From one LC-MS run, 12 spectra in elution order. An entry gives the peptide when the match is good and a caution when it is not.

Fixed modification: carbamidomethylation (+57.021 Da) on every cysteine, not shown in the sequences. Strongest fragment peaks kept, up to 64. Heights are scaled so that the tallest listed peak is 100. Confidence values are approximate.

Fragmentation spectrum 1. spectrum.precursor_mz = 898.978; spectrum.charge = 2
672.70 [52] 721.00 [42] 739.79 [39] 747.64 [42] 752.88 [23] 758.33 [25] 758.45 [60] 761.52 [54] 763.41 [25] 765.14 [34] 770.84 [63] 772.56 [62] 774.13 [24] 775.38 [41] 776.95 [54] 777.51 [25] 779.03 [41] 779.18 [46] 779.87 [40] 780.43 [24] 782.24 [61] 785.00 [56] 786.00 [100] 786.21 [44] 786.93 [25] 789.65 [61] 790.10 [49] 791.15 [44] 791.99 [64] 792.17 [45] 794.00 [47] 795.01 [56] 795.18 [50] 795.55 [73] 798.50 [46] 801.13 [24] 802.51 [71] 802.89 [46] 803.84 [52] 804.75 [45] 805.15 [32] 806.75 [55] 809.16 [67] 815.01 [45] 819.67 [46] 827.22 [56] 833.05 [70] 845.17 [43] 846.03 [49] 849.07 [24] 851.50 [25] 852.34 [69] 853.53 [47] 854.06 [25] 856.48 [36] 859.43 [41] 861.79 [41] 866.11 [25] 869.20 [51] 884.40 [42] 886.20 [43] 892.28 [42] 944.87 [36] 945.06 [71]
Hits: no peptide assigned

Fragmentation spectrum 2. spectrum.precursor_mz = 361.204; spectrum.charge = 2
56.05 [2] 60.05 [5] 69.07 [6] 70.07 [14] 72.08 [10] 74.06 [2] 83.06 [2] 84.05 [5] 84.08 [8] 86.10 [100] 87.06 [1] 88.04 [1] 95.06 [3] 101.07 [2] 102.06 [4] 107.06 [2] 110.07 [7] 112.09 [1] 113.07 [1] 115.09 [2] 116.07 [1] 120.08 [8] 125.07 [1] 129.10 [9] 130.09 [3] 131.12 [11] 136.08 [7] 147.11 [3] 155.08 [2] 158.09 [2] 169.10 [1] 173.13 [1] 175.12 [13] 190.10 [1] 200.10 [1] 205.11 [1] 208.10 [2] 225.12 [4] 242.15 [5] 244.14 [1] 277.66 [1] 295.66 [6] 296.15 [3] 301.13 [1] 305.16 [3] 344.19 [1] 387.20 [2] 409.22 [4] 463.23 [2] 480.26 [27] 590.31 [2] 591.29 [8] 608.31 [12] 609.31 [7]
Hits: no peptide assigned

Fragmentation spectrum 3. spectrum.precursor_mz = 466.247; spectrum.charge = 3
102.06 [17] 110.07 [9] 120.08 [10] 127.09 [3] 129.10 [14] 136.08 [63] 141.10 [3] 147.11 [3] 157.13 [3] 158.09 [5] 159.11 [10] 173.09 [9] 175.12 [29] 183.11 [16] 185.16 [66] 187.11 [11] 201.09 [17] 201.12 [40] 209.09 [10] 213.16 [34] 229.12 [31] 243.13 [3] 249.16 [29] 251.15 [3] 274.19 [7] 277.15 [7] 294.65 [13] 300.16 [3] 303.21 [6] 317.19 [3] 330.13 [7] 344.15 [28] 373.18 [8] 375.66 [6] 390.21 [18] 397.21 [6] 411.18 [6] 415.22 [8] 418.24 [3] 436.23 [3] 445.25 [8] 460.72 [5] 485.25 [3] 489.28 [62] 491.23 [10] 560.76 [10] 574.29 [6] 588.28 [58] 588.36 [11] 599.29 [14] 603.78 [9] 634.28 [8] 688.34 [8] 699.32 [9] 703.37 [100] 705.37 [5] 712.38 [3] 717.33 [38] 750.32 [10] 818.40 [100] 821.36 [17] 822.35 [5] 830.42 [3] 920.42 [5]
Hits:
1. EAKHIAEEADRK [0.45]
2. none of these [0.55]
Ion assignments: a1 (102.06); H immonium (110.07); y1-H2O (129.10); y1 (147.11); a2 (173.09); b2 (201.09); y2 (303.21); int(AEE) (330.13); b7++ (390.21); y3 (418.24); y4 (489.28); y7 (818.40)

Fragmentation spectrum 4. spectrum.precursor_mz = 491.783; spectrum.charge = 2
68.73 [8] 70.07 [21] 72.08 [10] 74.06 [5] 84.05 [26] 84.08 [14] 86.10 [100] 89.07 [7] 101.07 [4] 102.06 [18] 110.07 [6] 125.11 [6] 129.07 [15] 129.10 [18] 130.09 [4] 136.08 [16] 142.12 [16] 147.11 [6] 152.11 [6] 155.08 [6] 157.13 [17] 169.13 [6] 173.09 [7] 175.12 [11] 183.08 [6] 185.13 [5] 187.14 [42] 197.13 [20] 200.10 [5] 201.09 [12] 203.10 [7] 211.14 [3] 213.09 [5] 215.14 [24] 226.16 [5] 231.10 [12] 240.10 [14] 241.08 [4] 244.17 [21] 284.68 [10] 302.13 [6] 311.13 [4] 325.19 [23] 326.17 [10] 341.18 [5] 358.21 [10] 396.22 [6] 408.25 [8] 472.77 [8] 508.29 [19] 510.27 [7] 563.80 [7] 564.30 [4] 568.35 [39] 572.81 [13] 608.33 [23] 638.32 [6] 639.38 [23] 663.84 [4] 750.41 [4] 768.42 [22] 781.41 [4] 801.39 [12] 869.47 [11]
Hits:
1. TLEEILHK [0.35]
2. none of these [0.65]
Ion assignments: a1 (74.06); E-H2O immonium (84.05); K-NH3 immonium (84.08); L/I immonium (86.10); E immonium (102.06); H immonium (110.07); y1-H2O (129.10); y1-NH3 (130.09); y1 (147.11); a2 (187.14); b2-H2O (197.13); b2 (215.14); b3-H2O (326.17); y5 (639.38); y6-H2O (750.41); y6 (768.42)

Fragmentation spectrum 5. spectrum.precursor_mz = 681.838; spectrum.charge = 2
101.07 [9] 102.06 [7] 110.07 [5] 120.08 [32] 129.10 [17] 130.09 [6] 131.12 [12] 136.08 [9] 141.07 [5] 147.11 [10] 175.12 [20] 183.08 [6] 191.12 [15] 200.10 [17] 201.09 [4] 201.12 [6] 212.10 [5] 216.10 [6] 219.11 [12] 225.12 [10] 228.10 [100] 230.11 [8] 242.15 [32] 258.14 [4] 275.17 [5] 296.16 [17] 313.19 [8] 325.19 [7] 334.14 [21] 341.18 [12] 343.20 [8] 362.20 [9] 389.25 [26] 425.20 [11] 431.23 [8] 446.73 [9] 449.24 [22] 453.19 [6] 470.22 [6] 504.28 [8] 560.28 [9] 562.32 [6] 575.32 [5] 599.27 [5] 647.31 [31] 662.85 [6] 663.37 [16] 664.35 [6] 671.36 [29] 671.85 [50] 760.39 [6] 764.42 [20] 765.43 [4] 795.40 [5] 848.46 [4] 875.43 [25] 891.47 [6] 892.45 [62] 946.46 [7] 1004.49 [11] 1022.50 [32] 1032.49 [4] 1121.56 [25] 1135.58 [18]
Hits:
1. CSHITTITSSQK [0.90]
Monoisotopic mass: 1361.6609 Da; Protein: Protein SIX6OS1 (SIX6OS1, Q8N1H7); Taxon: Homo sapiens
Ion assignments: Q immonium (101.07); H immonium (110.07); y1-H2O (129.10); y1-NH3 (130.09); y1 (147.11); y2-NH3 (258.14); y2 (275.17); y3 (362.20); y4 (449.24); y6 (663.37); y7 (764.42)

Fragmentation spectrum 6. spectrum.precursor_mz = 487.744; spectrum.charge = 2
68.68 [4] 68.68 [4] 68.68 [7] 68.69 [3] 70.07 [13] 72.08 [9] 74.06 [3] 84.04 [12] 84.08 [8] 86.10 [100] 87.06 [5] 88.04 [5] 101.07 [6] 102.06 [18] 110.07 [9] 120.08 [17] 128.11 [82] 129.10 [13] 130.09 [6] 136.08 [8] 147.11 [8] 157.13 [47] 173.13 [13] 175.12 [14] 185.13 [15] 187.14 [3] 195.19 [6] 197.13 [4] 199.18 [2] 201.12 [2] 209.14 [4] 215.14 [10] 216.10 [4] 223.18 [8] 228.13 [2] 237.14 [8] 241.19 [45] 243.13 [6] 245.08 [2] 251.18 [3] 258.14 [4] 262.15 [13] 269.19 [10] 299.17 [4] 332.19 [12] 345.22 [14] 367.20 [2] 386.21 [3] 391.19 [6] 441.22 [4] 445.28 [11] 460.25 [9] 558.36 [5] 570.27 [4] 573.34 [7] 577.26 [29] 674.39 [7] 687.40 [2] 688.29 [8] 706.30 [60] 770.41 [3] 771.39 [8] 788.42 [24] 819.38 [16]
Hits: no confident match

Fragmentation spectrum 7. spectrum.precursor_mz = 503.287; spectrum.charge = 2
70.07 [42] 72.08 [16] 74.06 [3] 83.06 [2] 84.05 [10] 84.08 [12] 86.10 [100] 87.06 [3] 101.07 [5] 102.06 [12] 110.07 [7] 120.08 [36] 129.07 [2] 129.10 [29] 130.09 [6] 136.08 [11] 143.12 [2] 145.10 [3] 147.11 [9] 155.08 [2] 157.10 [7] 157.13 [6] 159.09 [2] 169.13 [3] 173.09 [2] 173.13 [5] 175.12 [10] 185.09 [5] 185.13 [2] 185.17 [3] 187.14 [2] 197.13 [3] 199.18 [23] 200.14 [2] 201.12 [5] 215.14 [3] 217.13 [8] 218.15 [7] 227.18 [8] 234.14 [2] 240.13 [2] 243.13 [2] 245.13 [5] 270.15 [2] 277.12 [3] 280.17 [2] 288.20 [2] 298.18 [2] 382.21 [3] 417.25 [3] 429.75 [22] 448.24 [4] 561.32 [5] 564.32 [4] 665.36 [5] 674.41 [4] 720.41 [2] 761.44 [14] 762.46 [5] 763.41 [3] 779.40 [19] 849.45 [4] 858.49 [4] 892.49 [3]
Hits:
1. FPSLLTEAK [0.95]
Monoisotopic mass: 1004.5542 Da
Ion assignments: P immonium (70.07); T immonium (74.06); E-H2O immonium (84.05); K-NH3 immonium (84.08); L/I immonium (86.10); E immonium (102.06); F immonium (120.08); y1-H2O (129.10); y1-NH3 (130.09); y1 (147.11); int(PS-CO) (157.10); int(PS) (185.09); int(LT-CO) (187.14); int(LT-H2O) (197.13); int(LL-CO) (199.18); y2-H2O (200.14); y2-NH3 (201.12); int(LT) (215.14); a2 (217.13); y2 (218.15); int(LL) (227.18); b2 (245.13); int(PSL-H2O) (280.17); int(PSL) (298.18); y8++ (429.75); y4 (448.24); y5 (561.32); y6 (674.41); y7 (761.44); y8 (858.49)

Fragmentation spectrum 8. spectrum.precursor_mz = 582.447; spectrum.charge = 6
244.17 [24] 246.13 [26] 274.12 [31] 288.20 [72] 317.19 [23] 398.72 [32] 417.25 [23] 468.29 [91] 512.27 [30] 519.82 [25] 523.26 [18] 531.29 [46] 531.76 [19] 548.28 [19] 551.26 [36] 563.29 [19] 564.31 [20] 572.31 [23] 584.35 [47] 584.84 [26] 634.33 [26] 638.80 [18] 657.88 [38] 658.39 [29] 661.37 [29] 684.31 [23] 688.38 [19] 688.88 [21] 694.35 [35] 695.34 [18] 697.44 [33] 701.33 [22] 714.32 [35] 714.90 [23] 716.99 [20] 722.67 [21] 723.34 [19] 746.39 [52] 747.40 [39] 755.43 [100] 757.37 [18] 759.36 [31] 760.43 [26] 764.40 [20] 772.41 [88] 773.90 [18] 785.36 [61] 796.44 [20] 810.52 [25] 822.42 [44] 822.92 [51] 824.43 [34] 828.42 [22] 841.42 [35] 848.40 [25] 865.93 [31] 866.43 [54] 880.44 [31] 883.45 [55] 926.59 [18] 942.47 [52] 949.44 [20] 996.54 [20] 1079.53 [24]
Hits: none found

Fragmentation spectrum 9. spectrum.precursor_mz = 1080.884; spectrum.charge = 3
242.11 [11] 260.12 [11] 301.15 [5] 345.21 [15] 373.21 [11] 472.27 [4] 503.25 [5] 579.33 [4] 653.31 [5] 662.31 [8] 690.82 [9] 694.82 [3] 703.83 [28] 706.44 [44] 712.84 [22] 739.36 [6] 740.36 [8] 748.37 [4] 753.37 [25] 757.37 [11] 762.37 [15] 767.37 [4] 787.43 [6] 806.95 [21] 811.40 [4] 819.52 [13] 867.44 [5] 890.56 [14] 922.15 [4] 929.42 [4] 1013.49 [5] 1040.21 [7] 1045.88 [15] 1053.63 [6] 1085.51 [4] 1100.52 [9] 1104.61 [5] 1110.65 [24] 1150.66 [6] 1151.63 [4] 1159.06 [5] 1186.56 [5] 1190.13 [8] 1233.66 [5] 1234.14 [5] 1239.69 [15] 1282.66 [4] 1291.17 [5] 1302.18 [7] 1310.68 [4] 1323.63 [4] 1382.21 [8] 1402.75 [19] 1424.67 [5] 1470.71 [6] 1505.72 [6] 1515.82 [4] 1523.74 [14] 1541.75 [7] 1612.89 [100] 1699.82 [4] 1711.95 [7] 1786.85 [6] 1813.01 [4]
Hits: unassigned

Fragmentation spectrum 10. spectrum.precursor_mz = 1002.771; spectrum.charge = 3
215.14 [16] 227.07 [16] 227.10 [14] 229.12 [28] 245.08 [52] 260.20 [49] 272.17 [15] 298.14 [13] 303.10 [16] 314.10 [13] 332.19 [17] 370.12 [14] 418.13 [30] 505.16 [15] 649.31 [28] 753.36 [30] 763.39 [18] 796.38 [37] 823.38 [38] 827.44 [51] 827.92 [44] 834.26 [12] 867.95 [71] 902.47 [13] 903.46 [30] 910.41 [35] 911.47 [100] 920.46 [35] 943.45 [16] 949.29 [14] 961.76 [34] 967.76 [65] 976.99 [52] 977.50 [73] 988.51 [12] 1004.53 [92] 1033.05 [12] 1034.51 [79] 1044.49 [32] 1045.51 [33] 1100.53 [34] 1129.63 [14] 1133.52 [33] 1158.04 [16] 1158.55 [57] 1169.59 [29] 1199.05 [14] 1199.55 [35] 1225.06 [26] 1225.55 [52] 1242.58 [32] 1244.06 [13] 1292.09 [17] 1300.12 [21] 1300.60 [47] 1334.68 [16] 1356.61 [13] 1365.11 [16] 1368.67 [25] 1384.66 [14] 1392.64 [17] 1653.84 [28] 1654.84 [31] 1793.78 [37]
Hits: unidentified

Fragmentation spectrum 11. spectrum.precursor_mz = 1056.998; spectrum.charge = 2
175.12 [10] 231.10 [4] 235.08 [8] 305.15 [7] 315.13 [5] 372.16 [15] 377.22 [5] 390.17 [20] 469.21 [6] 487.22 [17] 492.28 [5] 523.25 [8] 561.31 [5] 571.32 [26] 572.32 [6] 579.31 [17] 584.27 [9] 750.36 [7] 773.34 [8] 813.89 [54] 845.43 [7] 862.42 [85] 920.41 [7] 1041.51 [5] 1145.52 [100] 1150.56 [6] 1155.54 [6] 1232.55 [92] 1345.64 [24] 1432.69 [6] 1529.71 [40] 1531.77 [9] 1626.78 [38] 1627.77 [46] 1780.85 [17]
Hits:
1. SSSQPPERVLAPCSPSEER [0.35]
2. none of these [0.65]
Ion assignments: y1 (175.12); b4-H2O (372.16); b4 (390.17); b5-H2O (469.21); b5 (487.22); b6 (584.27); y14++ (813.89); y15++ (862.42); y10 (1145.52); y13 (1529.71); y14 (1626.78); y14 iso1 (1627.77)

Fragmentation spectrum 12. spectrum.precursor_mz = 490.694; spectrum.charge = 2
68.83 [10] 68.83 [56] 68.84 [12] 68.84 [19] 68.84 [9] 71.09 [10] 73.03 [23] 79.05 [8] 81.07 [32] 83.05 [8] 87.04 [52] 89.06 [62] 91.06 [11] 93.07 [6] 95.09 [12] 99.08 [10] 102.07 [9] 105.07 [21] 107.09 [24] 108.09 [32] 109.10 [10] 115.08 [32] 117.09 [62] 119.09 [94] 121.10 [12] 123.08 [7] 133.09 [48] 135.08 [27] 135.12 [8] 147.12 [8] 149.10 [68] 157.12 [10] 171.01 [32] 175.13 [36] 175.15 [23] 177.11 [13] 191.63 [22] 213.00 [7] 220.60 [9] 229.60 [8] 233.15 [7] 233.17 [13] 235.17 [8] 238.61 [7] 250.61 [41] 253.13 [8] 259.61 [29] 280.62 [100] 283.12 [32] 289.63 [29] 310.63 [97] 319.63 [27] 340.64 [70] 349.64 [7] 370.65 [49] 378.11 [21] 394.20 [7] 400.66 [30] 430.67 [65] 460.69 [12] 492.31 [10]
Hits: no reliable match

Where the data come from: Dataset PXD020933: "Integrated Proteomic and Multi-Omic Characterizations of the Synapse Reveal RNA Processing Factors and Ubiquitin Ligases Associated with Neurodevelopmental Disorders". The study covers Homo sapiens and Mus musculus. PSD fractionation (sucrose/Triton/deoxycholate) or antibody immunoprecipitation from cortex lysate; SDS-PAGE, gel slices trypsin-digested, peptides extracted, stage-tip desalting; nanoLC (EASY-nLC1200) on Q Exactive Plus Orbitrap. The sample: strain: hiPSC-derived induced neurons; material: induced neurons; time: 3 weeks; extract: postsynaptic density fraction. Cleavage enzyme: trypsin. Precursor fragmentation: HCD.